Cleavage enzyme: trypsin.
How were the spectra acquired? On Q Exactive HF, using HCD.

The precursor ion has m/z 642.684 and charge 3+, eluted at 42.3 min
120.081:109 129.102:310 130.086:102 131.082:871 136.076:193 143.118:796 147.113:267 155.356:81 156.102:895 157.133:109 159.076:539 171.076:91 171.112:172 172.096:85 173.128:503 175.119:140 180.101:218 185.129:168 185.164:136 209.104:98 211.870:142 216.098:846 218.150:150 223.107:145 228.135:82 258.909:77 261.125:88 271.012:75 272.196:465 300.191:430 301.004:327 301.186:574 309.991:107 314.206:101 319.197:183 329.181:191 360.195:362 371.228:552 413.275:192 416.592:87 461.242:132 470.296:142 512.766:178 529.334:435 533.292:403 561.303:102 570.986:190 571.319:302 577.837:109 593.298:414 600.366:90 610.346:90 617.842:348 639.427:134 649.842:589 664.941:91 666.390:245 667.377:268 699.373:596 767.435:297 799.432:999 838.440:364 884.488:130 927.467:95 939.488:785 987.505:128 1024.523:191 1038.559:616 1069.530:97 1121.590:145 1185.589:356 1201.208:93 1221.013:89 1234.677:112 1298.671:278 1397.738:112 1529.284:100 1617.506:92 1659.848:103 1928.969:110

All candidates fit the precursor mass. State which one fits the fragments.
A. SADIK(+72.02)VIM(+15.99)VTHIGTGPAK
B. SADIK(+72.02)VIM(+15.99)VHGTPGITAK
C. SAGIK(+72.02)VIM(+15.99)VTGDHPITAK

C: SAGIK(+72.02)VIM(+15.99)VTGDHPITAK. The number of matched b and y ions is 4 for A, 5 for B and 20 for C.

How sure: 0.90
Identified fragments: 799.432 = y(14)^2 | 131.082 = a(2) | 216.098 = b(3) | 143.118 = GI-28 internal | 939.488 = y(9) | 1038.559 = y(10) | 699.373 = y(13)^2 | 649.842 = y(12)^2 | 301.186 = y(3)-18 | 371.228 = b(7)^2 | 159.076 = b(2) | 272.196 = K(+72.02)V-28 internal | 529.334 = y(5) | 300.191 = K(+72.02)V internal | 593.298 = y(11)^2 | 838.440 = y(8) | 360.195 = VIM(+15.99) internal | 1185.589 = y(11) | 617.842 = y(12)-64^2 | 129.102 = y(1)-18 | 571.319 = y(15)^3 isotope | 767.435 = y(14)-64^2 | 1298.671 = y(12) | 667.377 = y(13)-64^2 | 147.113 = y(1) | 666.390 = y(6) | 413.275 = IK(+72.02)V internal | 329.181 = b(4) | 570.986 = y(15)^3 | 319.197 = y(3) | 171.112 = GI internal | 218.150 = y(2) | 1121.590 = y(11)-64 | 470.296 = GIK(+72.02)V internal | 461.242 = y(9)-18^2 | 884.488 = y(16)^2 | 1397.738 = y(13) | 1234.677 = y(12)-64 | 130.086 = y(1)-17 | 561.303 = y(11)-64^2 | 314.206 = IK(+72.02) internal | 261.125 = IM(+15.99) internal